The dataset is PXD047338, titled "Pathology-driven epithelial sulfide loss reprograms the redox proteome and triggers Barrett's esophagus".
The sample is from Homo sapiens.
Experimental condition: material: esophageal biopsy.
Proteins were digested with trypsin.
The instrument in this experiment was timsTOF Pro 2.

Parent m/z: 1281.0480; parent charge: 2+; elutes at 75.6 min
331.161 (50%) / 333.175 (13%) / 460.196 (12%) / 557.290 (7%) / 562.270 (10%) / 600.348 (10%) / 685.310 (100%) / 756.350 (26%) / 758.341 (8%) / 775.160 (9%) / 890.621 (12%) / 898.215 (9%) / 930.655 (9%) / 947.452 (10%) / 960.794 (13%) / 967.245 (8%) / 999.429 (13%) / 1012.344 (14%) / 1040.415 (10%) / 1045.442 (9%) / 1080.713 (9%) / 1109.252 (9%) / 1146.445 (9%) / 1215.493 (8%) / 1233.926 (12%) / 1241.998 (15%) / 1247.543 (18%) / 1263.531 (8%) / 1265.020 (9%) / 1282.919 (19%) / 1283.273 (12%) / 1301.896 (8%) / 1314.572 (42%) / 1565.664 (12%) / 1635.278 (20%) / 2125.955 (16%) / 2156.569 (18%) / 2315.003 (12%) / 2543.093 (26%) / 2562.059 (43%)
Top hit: DNLTLW(diox)TADNAGEEGGEAPQEPQS
Confidence in the match: uncertain, 40%
Runners-up: none
Observed mass: 2560.081 Da
Labelled peaks: 685.310: y6; 331.161: y3; 756.350: y7; 1247.543: b11; 999.429: y10; 2315.003: y22-NH3; 460.196: y4; 947.452: b8; 1045.442: b9-NH3; 758.341: b6-NH3; 557.290: b5